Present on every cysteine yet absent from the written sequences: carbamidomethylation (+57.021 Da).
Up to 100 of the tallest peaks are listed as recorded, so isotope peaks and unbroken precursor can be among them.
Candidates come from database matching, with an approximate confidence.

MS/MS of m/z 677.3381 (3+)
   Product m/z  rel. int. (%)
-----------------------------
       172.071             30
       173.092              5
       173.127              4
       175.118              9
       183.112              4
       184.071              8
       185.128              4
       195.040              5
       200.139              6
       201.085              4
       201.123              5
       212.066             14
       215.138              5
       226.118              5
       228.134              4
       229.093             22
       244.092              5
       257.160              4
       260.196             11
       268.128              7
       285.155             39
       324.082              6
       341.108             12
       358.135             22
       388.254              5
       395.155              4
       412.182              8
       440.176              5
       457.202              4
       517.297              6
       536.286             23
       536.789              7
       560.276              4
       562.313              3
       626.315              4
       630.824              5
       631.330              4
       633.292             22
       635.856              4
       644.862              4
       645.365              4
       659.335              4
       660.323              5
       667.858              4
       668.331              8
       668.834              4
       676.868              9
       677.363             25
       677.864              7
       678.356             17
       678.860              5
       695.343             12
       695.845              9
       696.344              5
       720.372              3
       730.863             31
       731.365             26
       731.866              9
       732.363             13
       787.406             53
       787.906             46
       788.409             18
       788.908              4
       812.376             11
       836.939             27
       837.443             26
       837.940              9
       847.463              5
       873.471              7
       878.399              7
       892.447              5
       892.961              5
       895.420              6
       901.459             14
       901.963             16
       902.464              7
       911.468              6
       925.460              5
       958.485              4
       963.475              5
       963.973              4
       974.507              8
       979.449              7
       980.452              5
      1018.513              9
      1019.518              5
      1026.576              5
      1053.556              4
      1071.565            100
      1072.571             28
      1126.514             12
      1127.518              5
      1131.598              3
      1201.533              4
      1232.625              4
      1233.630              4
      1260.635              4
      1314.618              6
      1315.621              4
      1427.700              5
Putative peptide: NNEVLAEEITERDEGALK
How sure: 0.99
Molecular formula: C84H140N24O34
Monoisotopic mass: 2028.9964 Da
Precursor error: -1.9 ppm
Matched intensity: 44%
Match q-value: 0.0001
Neutral mass: 2028.992 Da
Peaks accounted for: b2-NH3+ = 212.066, b2+ = 229.093, y2+ = 260.196, b3-NH3+ = 341.108, b3+ = 358.135, y4+ = 388.254, b4-NH3+ = 440.176, b4+ = 457.202, y5+ = 517.297, y11++ = 630.824, y11++ M+1 = 631.330, y12++ = 695.343, y12++ M+1 = 695.845, y12++ M+2 = 696.344, y13++ = 730.863, y13++ M+1 = 731.365, y13++ M+2 = 731.866, y13++ M+3 = 732.363, y14++ = 787.406, y14++ M+1 = 787.906, y14++ M+2 = 788.409, y14++ M+3 = 788.908, y15++ = 836.939, y15++ M+1 = 837.443, y15++ M+2 = 837.940, y16-H2O++ = 892.447, y16++ = 901.459, y16++ M+1 = 901.963, y16++ M+2 = 902.464, y17++ = 958.485, y9+ = 1018.513, y9+ M+1 = 1019.518, y10+ = 1131.598, y11+ = 1260.635

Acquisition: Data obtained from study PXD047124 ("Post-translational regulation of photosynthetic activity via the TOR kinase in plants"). Derived from Nicotiana benthamiana. Conditions of this sample: material: leaf; treatment: biotin labelling; extract: streptavidin enrichment of biotinylated proteins. Protease: trypsin. The measurements used Q Exactive as the mass spectrometer and HCD for fragmentation.